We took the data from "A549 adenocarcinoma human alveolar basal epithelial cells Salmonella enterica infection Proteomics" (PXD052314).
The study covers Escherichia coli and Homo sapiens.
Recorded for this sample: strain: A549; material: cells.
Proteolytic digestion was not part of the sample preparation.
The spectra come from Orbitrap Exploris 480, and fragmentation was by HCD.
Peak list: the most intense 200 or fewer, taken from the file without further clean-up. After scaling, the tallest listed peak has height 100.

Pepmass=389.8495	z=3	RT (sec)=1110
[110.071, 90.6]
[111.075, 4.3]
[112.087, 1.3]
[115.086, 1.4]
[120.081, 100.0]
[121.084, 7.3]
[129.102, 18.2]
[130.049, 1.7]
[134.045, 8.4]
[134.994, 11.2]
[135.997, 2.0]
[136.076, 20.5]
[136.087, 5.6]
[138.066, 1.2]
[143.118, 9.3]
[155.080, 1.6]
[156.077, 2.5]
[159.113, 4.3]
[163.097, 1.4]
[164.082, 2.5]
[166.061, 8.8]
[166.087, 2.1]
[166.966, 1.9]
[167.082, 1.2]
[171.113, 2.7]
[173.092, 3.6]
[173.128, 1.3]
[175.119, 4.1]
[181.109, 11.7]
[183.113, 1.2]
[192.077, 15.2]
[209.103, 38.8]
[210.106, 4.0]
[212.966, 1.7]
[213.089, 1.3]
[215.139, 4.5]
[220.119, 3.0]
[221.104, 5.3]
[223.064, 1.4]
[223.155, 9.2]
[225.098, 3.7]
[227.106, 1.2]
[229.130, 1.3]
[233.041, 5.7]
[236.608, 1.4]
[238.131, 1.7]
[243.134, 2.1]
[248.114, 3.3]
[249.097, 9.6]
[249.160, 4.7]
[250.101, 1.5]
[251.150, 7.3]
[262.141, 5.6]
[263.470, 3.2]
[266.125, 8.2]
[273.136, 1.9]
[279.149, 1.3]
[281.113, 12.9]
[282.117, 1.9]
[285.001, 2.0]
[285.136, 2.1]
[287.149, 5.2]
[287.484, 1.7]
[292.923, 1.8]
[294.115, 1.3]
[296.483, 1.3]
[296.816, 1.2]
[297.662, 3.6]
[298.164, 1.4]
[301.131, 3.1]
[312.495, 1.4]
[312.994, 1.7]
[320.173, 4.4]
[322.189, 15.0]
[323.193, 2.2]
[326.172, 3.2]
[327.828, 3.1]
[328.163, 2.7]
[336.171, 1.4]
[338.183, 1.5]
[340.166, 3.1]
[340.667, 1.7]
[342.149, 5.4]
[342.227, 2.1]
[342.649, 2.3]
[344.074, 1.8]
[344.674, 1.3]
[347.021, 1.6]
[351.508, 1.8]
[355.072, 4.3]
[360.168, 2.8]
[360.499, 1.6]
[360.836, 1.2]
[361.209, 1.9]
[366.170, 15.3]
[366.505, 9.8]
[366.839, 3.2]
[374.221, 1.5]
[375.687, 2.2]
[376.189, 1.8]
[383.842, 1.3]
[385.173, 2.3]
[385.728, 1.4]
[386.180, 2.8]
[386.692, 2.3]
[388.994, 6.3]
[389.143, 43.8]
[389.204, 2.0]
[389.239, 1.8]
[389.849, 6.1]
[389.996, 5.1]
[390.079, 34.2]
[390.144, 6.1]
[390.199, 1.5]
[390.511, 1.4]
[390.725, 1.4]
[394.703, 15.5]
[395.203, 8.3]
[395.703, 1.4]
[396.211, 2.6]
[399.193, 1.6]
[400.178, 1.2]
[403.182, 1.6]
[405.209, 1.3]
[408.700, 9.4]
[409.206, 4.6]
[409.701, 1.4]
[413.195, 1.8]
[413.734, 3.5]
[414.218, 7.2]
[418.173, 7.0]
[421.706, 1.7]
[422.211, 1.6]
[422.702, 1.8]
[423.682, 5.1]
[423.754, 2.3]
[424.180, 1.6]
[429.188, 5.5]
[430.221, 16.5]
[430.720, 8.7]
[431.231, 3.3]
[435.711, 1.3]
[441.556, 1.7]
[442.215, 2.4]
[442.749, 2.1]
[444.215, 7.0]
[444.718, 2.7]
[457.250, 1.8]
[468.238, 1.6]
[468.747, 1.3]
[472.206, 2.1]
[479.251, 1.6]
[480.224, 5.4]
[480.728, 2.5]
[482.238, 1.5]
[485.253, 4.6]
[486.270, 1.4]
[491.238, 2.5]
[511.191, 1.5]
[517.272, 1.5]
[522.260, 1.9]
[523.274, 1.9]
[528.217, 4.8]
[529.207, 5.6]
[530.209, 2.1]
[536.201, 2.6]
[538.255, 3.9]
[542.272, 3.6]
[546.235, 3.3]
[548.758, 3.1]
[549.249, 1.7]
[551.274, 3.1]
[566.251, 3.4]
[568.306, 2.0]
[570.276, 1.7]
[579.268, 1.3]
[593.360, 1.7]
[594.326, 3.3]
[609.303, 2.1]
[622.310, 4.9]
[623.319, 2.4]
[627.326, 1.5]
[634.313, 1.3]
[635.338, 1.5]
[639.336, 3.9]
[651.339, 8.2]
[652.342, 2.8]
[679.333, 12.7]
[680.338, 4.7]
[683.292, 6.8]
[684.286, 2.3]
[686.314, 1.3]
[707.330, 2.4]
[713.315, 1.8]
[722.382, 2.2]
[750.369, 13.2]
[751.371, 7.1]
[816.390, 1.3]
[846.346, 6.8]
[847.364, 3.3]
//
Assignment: AHIYHQHFD
Estimated probability: 99%
PTMs: none; Elemental formula: C54H70N16O14; Mass error: +0.8 ppm; Explained intensity: 50%; Bonds covered: 8 of 8; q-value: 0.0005; Neutral mass: 1166.527 Da; Order not fixed by the main ion series: none
Peak labels:
mz,ion
110.071,imm. H
111.075,imm. H M+1
120.081,imm. F
121.084,imm. F M+1
134.045,y1
136.076,imm. Y
181.109,a2
209.103,b2
210.106,b2 M+1
223.155,internal-HI-CO
238.131,internal-HQ-CO
251.150,internal-HI
266.125,internal-HQ
273.136,internal-YH-CO
281.113,y2
282.117,y2 M+1
285.136,internal-HF
301.131,internal-YH
322.189,b3
323.193,b3 M+1
342.149,y5++
342.649,y5++ M+1
366.170,y8+++
366.505,y8+++ M+1
366.839,y8+++ M+2
375.687,b6++
376.189,b6++ M+1
383.842,prec-H2O+++
389.849,prec+++
403.182,internal-HQH
413.195,internal-QHF
414.218,internal-HIY
418.173,y3
423.682,y6++
424.180,y6++ M+1
429.188,internal-YHQ
435.711,b7-NH3++
444.215,b7++
444.718,b7++ M+1
480.224,y7++
480.728,y7++ M+1
485.253,b4
528.217,y4-H2O
529.207,y4-NH3
530.209,y4-NH3 M+1
542.272,internal-IYHQ
546.235,y4
548.758,y8++
551.274,internal-HIYH
566.251,internal-YHQH
622.310,b5
623.319,b5 M+1
683.292,y5
750.369,b6
751.371,b6 M+1
846.346,y6